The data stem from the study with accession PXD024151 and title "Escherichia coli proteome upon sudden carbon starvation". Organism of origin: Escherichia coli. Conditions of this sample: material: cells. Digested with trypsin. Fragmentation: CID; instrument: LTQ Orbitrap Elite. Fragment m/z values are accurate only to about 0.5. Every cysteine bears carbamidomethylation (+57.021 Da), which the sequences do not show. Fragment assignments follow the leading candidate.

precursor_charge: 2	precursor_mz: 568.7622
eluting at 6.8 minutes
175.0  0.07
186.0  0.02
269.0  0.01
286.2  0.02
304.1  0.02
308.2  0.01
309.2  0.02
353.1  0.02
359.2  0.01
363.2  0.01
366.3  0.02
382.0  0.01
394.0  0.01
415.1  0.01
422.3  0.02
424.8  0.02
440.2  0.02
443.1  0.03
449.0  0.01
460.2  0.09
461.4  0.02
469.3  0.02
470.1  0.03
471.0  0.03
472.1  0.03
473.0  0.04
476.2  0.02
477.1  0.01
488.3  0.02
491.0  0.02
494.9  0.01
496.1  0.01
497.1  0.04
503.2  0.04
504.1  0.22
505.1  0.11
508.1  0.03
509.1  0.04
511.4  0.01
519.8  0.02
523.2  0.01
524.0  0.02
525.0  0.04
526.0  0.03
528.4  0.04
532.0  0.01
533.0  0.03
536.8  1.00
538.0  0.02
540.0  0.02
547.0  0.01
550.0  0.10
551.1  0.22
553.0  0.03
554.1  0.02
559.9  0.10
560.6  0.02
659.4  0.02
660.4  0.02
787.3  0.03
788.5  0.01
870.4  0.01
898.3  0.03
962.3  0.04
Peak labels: 559.9 is precursor-H2O++; 460.2 is y(3); 175.0 is y(1); 962.3 is b(8); 787.3 is y(6)-NH3; 304.1 is y(2); 461.4 is y(3) 13C
Match: ANM[Oxidation]QSERER
Reliability: 0.99
Monoisotopic mass: 1135.5040 Da | Mass error: +5.1 ppm | Matched intensity: 11% | Bonds covered: 3 of 8 | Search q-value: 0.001 | From protein: NADH-quinone oxidoreductase subunit B (nuoB, P0AFC9) | Measured neutral mass: 1135.510 Da